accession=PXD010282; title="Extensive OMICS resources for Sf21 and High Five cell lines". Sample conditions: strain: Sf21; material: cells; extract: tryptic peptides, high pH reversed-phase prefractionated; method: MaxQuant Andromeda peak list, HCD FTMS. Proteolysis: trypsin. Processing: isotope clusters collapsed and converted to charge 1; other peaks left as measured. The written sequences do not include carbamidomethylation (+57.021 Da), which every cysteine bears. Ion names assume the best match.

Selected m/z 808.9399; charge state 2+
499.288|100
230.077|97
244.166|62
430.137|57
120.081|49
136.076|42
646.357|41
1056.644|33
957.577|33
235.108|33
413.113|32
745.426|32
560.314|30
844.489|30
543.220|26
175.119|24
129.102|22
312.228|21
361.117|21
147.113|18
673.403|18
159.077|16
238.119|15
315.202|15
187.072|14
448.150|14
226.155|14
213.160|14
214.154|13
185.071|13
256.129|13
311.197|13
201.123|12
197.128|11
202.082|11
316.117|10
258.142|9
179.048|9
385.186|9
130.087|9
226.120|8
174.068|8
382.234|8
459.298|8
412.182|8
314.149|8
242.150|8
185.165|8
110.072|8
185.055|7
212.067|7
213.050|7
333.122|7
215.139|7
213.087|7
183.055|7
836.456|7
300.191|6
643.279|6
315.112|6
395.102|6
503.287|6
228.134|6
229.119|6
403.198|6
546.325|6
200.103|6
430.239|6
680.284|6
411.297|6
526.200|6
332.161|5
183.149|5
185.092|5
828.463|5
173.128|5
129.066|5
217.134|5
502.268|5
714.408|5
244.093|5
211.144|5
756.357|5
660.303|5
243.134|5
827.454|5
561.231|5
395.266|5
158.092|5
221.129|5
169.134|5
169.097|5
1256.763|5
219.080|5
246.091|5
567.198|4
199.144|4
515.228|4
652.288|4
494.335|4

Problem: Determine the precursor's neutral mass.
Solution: Neutral mass: 1615.865 Da; formula: (m/z − 1.00728) × 2.

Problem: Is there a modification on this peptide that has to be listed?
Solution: No, there is none to report.

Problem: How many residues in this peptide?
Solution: Length: 15 residues.

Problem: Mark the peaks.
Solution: y5+ = 499.29, b2+ = 230.08, y2+ = 244.17, b4-H2O+ = 430.14, F immonium = 120.08, y6+ = 646.36, y10+ = 1056.64, y9+ = 957.58, y7+ = 745.43, y8+ = 844.49, b5-H2O+ = 543.22, y1-H2O+ = 129.10, internal VLV = 312.23, b3+ = 361.12, y1+ = 147.11, internal SA = 159.08, internal PSA-H2O = 238.12, y3+ = 315.20, b4+ = 448.15, y2-H2O+ = 226.16, internal IV = 213.16, internal PSA = 256.13, internal SI = 201.12, a2+ = 202.08, y1-NH3+ = 130.09, internal LVVF = 459.30, internal FPS-H2O = 314.15, internal IV-CO = 185.17, b2-H2O+ = 212.07, b2-NH3+ = 213.05, a3+ = 333.12, internal SIV = 300.19, b6-NH3+ = 643.28, internal FPSA = 403.20, internal VLVV = 411.30, internal FPS = 332.16, internal PS = 185.09, internal SI-CO = 173.13, b7-NH3+ = 756.36, b6+ = 660.30, b5+ = 561.23, internal AP = 169.10, y12+ = 1256.76, internal MS = 219.08, internal NM = 246.09, internal VV = 199.14

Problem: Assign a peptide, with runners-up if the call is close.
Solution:
- DNMSIVLVVFPSAPK (99%)

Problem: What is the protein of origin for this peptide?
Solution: Protein phosphatase 1B (LOC118275876, A0A2H1V8M8, Spodoptera frugiperda), residues 275 to 289.

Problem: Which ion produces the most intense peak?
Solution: m/z 499.288 is y5+: the last 5 residues (PSAPK), charge 1+.

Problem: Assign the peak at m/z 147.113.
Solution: Assignment for m/z 147.113: y1+, i.e. the last residue (K), charge 1+.